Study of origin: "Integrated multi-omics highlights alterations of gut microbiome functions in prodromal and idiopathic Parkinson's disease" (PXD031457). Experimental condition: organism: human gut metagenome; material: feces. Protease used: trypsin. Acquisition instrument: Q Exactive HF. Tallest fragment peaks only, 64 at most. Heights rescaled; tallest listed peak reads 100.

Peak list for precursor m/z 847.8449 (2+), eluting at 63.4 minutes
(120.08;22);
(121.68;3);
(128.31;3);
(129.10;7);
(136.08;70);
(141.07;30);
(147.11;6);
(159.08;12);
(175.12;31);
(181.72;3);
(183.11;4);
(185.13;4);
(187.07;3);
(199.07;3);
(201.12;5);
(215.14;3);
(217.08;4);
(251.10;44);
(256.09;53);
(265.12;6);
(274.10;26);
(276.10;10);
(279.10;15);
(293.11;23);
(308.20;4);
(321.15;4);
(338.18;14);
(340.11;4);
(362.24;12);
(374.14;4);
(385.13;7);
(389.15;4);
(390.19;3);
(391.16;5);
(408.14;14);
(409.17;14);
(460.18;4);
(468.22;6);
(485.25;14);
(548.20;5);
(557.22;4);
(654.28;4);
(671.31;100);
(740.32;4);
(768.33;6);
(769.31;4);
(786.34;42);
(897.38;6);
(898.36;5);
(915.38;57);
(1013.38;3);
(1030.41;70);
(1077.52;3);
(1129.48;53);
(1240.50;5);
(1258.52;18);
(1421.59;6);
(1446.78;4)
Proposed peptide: GTDYEVDEN(deam)GEFYR (0.99)
PTMs: deamidation on N9
Elemental formula: C73H99N17O30
Calculated monoisotopic mass: 1693.6744 Da
Mass error: +0.5 ppm
Share of listed intensity explained: 86%
Bonds covered: 11 of 13
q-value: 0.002
Annotation:
120.08	immonium F
136.08	immonium Y
141.07	b2-H2O
159.08	b2
175.12	y1
187.07	internal-GE
199.07	internal-TD-H2O
217.08	internal-TD
251.10	internal-DY-CO
256.09	b3-H2O
265.12	internal-YE-CO
274.10	b3
279.10	internal-DY
293.11	internal-YE
321.15	y2-NH3
338.18	y2
408.14	internal-DYE
468.22	y3-NH3
485.25	y3
548.20	b5-H2O
654.28	y5-NH3
671.31	y5
768.33	y6-H2O
769.31	y6-NH3
786.34	y6
897.38	y7-H2O
898.36	y7-NH3
915.38	y7
1013.38	y8-NH3
1030.41	y8
1129.48	y9
1258.52	y10
1421.59	y11